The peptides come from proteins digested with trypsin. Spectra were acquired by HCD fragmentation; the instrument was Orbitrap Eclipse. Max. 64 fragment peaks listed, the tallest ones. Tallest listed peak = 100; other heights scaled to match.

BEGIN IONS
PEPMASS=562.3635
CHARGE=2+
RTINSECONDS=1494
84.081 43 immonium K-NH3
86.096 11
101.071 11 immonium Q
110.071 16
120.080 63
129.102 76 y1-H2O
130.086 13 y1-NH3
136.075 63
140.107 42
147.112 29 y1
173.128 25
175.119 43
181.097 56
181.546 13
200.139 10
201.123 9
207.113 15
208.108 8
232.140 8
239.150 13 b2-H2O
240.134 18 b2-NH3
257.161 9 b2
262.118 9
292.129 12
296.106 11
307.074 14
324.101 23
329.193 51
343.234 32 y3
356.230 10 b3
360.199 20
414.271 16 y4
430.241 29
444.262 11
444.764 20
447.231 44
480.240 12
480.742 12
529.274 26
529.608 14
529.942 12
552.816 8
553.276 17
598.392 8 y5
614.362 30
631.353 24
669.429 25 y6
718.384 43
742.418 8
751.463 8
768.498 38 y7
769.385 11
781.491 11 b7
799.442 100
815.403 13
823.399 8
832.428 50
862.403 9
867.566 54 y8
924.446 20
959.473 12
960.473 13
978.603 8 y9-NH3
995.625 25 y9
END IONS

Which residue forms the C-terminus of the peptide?
K, that is, lysine.

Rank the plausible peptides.
KQVVAK[Propionyl]APVK
Probability: 0.90
Also possible: nothing close